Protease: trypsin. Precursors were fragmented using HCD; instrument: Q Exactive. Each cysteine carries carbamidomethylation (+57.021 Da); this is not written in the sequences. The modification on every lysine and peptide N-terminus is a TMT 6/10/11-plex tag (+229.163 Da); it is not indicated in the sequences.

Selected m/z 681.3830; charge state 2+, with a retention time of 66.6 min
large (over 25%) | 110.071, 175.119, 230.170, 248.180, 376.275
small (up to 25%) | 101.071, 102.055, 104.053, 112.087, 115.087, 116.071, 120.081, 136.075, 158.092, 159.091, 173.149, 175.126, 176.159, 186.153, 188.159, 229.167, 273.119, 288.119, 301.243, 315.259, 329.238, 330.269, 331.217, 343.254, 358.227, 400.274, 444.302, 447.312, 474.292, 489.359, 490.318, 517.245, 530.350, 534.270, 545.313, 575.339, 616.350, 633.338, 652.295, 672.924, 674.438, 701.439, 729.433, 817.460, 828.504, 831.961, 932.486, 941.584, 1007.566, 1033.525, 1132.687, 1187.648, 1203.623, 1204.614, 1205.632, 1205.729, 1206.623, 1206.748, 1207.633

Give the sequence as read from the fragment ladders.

From precursor m/z 681.3830 and charge 2+, the neutral mass comes to 1360.751 Da.

y ions: C-terminus first, starting mass water plus a proton (19.018):
y1 175.119: +156.101 = R
y 534.270: +359.151 = an open gap
y 633.338: +99.068 = V
y 817.460: +184.122 = a mass that would fit A + L/I
y 932.486: +115.026 = D
y 1033.525: +101.039 = T
From: last y ion; to: whole peptide (MH+); difference: 328.23 = V with the terminal +229.16

b ladder from the N-terminus, baseline proton = 1.007:
b1 329.238: +328.231 = V with the terminal +229.16
b3 545.313: +216.075 = a mass that would fit D + T, or E + S
b4 616.350: +71.037 = A
b5 729.433: +113.083 = L/I
b6 828.504: +99.071 = V
b7 941.584: +113.080 = L/I
b9 1187.648: +246.064 = a mass that would fit D + M
What is left from the last b ion to MH+ less water: 156.10 = R

Partial sequence: VTDALVL{246.064}R. Leu and Ile weigh the same, so both are written L.

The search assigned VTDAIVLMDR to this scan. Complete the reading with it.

- MD: calculated 246.067, observed 246.064
Its calculated mass is 1360.759 Da, and the precursor gives 1360.751.

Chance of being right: 99%
Marked peaks: imm M = 104.053, imm R-NH3 = 112.087, y1-NH3 = 158.092, y1 = 175.119, intact tag = 230.170, y2-NH3 = 273.119, TDA internal = 288.119, a1 = 301.243, b1 = 329.238, y4-NH3 = 517.245, y4 = 534.270, b3 = 545.313, b4 = 616.350, y5 = 633.338, a5 = 701.439, b5 = 729.433, y7 = 817.460, b6 = 828.504, y8 = 932.486, b7 = 941.584, y9 = 1033.525, b9 = 1187.648